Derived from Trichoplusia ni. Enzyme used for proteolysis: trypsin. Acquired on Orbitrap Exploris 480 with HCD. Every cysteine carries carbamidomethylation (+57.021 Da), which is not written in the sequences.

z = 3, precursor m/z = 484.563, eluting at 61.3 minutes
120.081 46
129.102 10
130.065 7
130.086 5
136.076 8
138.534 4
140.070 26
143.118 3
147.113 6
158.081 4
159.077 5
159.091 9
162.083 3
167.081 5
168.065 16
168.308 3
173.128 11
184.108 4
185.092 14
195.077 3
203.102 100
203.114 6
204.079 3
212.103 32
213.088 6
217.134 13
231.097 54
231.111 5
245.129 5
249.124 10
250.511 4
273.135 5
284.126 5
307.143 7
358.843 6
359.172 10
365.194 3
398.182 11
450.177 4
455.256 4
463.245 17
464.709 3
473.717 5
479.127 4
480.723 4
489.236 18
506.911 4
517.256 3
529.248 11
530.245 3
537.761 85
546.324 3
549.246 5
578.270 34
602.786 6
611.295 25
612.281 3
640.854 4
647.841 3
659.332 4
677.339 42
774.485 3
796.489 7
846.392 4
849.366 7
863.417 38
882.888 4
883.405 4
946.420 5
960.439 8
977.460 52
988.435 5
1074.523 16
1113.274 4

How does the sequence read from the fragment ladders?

The precursor has m/z 484.563 and charge 3+, which gives a neutral mass of 1450.667 Da.

Reading from the C-terminal end, the y series starts at water plus a proton (19.018):
y1 147.113: +128.095 = K
y2 307.143: +160.030 = C(+57.02)
y3 463.245: +156.102 = R
y4 578.270: +115.025 = D
y5 677.339: +99.069 = V
y6 863.417: +186.078 = W
y7 977.460: +114.043 = N
y8 1074.523: +97.063 = P
Taking the last y ion from MH+ leaves 377.15 = a gap (residues unknown)

Combined: [gap 377.15]PNWVDRCK. These steps give only the mass of each gap.

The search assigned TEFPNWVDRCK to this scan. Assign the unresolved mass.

377.15 = TEF (calculated 377.159)
Total: 1450.666 Da calculated, 1450.667 Da from the precursor.

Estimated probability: 0.99
Ion assignments:
ion	m/z
y1	147.113
y2	307.143
y3	463.245
y4	578.270
y5	677.339
y6	863.417
y7	977.460
y7(2+)	489.236
y8	1074.523
y8(2+)	537.761
y8(3+)	358.843
y9(2+)	611.295
b2	231.097
y1-H2O	129.102
y1-NH3	130.086
y5-H2O	659.332
y6-NH3	846.392
y7-NH3	960.439
y7-NH3(2+)	480.723
y8-NH3(2+)	529.248
y9-NH3(2+)	602.786
b2-H2O	213.088
a2	203.102
internal-PN-CO	184.108
internal-PN	212.103
internal-FP-CO	217.134
internal-FP	245.129
internal-FPN	359.172
internal-PNW	398.182
internal-PNWVD	612.281
immonium F	120.081
immonium W	159.091